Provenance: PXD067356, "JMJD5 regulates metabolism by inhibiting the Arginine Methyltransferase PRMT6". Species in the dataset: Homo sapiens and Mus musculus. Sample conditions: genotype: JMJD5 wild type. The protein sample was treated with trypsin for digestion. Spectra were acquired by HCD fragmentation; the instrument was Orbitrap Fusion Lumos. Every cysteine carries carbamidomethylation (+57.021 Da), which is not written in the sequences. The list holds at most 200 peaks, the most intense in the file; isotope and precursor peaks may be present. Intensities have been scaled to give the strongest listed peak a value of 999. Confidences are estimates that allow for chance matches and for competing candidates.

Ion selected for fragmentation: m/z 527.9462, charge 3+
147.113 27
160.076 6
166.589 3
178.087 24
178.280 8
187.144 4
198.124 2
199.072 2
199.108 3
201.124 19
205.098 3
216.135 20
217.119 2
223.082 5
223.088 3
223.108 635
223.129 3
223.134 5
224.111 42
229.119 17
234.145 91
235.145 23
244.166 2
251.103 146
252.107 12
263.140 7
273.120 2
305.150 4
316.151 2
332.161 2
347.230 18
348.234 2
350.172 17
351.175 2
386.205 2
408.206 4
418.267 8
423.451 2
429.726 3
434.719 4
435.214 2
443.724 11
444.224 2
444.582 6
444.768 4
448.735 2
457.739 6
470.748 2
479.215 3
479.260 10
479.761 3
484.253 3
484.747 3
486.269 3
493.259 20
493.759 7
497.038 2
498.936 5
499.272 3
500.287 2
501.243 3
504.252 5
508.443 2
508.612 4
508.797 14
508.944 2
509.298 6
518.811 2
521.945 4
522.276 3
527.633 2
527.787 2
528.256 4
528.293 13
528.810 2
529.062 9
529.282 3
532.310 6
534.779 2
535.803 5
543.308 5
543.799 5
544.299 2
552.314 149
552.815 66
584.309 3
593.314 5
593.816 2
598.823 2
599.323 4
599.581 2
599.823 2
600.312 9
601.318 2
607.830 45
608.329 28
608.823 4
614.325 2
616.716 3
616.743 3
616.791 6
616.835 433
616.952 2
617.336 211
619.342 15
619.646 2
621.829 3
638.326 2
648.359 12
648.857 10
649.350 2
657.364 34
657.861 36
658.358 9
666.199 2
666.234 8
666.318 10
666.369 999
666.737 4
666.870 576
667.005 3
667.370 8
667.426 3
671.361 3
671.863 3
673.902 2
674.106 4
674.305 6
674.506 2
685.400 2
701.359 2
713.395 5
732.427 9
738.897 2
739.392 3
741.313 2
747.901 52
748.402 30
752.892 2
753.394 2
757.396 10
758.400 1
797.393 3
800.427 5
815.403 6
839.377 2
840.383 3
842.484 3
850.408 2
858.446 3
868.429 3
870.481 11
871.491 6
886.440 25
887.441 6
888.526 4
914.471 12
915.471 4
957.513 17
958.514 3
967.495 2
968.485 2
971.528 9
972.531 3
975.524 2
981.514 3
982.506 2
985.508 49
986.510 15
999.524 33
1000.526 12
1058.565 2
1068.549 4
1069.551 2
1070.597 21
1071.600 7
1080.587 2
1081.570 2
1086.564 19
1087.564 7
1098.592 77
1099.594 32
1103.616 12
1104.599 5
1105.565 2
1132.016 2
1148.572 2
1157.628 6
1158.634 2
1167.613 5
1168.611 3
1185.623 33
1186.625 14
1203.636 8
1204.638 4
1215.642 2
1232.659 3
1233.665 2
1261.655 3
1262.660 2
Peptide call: SYVESQRLSNALSK
Assignment confidence: confident
Other possibilities: none in contention
Mods: none
Calculated mass: 1580.8158 Da
Error: +0.6 ppm
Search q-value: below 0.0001
Taxon: Homo sapiens
Neutral mass: 1580.817 Da
Assigned peaks:
  666.37 y12²⁺
  223.11 a2
  666.87 y12²⁺ M+1
  616.84 y11²⁺
  617.34 y11²⁺ M+1
  552.31 y10²⁺
  251.10 b2
  234.15 y2
  552.82 y10²⁺ M+1
  747.90 y13²⁺
  607.83 y11-H2O²⁺
  224.11 a2 M+1
  657.86 y12-NH3²⁺
  657.36 y12-H2O²⁺
  748.40 y13²⁺ M+1
  608.33 y11-H2O²⁺ M+1
  147.11 y1
  235.15 int YV-CO
  216.14 y2-H2O
  201.12 y4-NH3²⁺
  347.23 y3
  229.12 int VE
  350.17 b3
  619.34 y6
  508.80 y9²⁺
  1103.62 y10
  252.11 b2 M+1
  658.36 y12-NH3²⁺ M+1
  732.43 y7
  418.27 y4
  667.37 y12²⁺ M+2
  263.14 int YV
  532.31 y5
  444.58 y12³⁺
  509.30 y9²⁺ M+1
  543.80 y10-NH3²⁺
  498.94 y13³⁺
  543.31 y10-H2O²⁺
  444.77 y8²⁺
  888.53 y8
  521.95 precursor-H2O³⁺
  501.24 int ESQR
  1232.66 y11
  739.39 y13-NH3²⁺
  499.27 y13³⁺ M+1
  522.28 precursor-H2O³⁺ M+1
  479.22 b4
  332.16 b3-H2O
  273.12 int SNA
  351.18 b3 M+1
  544.30 y10-NH3²⁺ M+1
  738.90 y13-H2O²⁺
  1233.67 y11 M+1
  500.29 y9-NH3²⁺
  1215.64 y11-NH3
  348.23 y3 M+1
  386.21 int LSNA
  316.15 int VES
  850.41 b7
  217.12 y2-NH3